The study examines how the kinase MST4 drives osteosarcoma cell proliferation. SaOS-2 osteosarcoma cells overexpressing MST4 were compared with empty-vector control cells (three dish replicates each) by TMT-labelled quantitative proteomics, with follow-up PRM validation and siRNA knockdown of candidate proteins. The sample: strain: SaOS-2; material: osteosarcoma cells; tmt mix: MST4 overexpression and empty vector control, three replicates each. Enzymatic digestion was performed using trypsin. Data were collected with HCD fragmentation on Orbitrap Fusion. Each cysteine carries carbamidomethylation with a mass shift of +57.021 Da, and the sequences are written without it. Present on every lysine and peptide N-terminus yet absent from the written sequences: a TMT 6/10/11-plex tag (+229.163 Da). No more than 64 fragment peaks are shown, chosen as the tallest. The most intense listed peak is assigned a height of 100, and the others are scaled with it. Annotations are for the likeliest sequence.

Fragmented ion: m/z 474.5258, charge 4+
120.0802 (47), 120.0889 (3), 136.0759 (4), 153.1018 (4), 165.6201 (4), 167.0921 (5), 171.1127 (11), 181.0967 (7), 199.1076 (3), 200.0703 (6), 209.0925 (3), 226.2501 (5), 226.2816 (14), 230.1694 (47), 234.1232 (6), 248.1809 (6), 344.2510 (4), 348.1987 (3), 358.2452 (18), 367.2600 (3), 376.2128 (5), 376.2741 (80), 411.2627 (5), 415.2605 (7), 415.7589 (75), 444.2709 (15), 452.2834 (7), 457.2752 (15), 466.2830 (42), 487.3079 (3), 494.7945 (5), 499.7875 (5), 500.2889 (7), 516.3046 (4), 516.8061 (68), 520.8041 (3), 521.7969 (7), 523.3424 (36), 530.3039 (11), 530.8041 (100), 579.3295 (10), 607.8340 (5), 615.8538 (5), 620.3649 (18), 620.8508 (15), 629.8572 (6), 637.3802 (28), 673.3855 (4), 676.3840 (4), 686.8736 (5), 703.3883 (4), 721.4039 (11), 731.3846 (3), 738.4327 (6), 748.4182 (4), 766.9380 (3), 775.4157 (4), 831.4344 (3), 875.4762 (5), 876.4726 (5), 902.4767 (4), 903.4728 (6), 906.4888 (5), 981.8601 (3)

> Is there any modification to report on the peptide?
No modification to report.

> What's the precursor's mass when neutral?
1894.074 Da, found by subtracting 1.00728 from the m/z and multiplying the difference by 4.

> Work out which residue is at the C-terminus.
Lysine, i.e. K.

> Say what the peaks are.
530.80 is b5 2+, 376.27 is y1, 415.76 is b3 2+, 230.17 is cleaved tag, 120.08 is Imm-F, 466.28 is b4 2+, 523.34 is y2, 637.38 is y3, 358.25 is b2 2+, 457.28 is b4-H2O 2+, 620.85 is b7-H2O 2+, 721.40 is y4-NH3, 171.11 is int(PT-CO), 579.33 is b6 2+, 181.10 is int(PT-H2O), 521.80 is b5-H2O 2+, 738.43 is y4, 629.86 is b7 2+, 686.87 is b8 2+, 199.11 is int(PT)

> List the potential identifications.
QKDTEPTNFK, 0.99

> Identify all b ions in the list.
b2, b3, b4, b5, b6, b7 and b8.

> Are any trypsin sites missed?
It contains 1, located after K2.

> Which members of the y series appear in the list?
y1, y2, y3 and y4.